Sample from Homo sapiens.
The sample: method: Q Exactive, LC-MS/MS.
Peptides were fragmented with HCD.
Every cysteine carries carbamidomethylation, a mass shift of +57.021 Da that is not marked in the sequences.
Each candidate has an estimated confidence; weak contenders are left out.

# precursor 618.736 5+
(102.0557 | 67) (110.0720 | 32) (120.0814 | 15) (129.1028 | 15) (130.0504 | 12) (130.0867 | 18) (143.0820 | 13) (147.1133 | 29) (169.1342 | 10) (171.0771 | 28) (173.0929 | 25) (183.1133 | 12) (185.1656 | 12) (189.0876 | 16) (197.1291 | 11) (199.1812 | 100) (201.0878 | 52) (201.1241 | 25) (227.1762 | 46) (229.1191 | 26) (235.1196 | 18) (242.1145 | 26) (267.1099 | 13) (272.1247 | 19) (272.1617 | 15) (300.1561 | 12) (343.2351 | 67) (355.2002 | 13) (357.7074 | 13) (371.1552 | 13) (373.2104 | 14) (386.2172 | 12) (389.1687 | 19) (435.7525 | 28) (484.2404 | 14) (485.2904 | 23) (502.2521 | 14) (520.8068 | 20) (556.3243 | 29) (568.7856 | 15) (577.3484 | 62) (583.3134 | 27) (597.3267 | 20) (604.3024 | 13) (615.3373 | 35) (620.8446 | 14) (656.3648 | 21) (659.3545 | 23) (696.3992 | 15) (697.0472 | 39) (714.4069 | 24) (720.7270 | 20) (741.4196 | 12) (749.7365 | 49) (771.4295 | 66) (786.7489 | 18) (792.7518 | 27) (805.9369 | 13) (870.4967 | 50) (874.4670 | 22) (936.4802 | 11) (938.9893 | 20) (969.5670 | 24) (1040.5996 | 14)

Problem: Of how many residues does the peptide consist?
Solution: 30 residues.

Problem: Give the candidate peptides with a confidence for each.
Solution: LLSTAEVESALVEHEAVAEAAVVGHPHPVK - high, 99%

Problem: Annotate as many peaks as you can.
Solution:
m/z 102.0557: imm E
m/z 110.0720: imm H
m/z 129.1028: y1-H2O+
m/z 130.0867: y1-NH3+
m/z 143.0820: int. AA
m/z 147.1133: y1+
m/z 169.1342: int. PV-CO
m/z 171.0771: int. ST-H2O
m/z 173.0929: int. TA
m/z 183.1133: int. LS-H2O
m/z 189.0876: int. ST
m/z 197.1291: int. PV
m/z 199.1812: a2+
m/z 201.0878: int. AE
m/z 201.1241: int. LS
m/z 227.1762: b2+
m/z 229.1191: int. EV
m/z 235.1196: int. HP
m/z 267.1099: int. EH
m/z 272.1247: int. AEA
m/z 272.1617: int. SAL
m/z 300.1561: int. AEV
m/z 343.2351: y3+
m/z 357.7074: y6++
m/z 373.2104: int. LSTA
m/z 386.2172: y7++
m/z 389.1687: int. STAE
m/z 435.7525: y8++
m/z 485.2904: y9++
m/z 520.8068: y10++
m/z 556.3243: y11++
m/z 577.3484: y5+
m/z 583.3134: y17+++
m/z 597.3267: b6-H2O+
m/z 615.3373: b6+
m/z 620.8446: y12++
m/z 656.3648: y13++
m/z 659.3545: y19+++
m/z 696.3992: b7-H2O+
m/z 697.0472: y20+++
m/z 714.4069: b7+
m/z 720.7270: y21+++
m/z 741.4196: y15++
m/z 749.7365: y22+++
m/z 771.4295: y7+
m/z 792.7518: y23+++
m/z 805.9369: y16++
m/z 870.4967: y8+
m/z 874.4670: y17++
m/z 938.9893: y18++
m/z 969.5670: y9+
m/z 1040.5996: y10+

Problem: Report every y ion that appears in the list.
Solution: y1, y3, y5, y6, y7, y8, y9, y10, y11, y12, y13, y15, y16, y17, y18, y19, y20, y21, y22 and y23.

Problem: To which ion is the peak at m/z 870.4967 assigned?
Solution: Ion y8+ is the peak at m/z 870.4967: the last 8 residues (VGHPHPVK), charge 1+.

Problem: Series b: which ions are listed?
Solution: b2, b6 and b7.